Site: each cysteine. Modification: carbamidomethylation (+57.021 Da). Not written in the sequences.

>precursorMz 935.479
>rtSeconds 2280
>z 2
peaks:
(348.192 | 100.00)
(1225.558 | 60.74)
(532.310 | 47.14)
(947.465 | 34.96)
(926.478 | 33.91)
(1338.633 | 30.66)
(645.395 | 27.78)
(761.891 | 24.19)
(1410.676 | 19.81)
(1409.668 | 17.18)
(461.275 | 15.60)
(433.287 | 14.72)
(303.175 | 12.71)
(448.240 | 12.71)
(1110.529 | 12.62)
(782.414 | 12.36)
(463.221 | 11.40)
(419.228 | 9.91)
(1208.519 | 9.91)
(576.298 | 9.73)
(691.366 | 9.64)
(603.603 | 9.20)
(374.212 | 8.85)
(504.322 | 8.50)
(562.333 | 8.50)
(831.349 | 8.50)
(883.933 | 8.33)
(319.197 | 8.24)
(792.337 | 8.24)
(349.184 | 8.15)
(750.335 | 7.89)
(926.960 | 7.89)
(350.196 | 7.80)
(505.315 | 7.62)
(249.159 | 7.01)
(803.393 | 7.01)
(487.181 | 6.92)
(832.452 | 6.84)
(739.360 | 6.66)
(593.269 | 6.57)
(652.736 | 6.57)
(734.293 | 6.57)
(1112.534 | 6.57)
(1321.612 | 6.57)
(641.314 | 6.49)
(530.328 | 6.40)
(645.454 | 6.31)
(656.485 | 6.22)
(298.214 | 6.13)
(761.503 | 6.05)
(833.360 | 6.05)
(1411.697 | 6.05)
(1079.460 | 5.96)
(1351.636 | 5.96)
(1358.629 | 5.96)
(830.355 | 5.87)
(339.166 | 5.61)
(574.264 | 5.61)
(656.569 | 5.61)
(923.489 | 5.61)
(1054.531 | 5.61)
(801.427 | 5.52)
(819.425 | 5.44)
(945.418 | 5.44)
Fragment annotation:
319.197: y3
448.240: y4
947.465: y8
1110.529: y9
1225.558: y10
1338.633: y11
1409.668: y12
761.891: y13++
348.192: b3
461.275: b4
532.310: b5
645.395: b6
923.489: b8
1208.519: y10-NH3
1321.612: y11-NH3
926.478: precursor-H2O++
926.960: precursor-NH3++
298.214: internal IAL
419.228: internal AYIA
463.221: internal ALDY
1410.676: y12 13C
Candidate: LAYIALDYEQELETAK, confident
Modified residues: none
Molecular formula: C85H132N18O29
Theoretical neutral mass: 1868.9408 Da
Explained intensity: 61%
Bond coverage: 8 of 15
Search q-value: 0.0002
Neutral mass: 1868.943 Da

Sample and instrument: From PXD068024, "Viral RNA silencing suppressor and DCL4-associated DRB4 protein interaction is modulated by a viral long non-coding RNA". The sample was taken from Nicotiana benthamiana. The sample: material: leaf; treatment: TurboID-EYFP-p14 (bait); extract: streptavidin enrichment of biotinylated proteins; dose: 200 µM biotin; time: 40 h post-infiltration plus 6 h biotin; method: timsTOF Pro 2, DDA. Enzyme used for proteolysis: trypsin.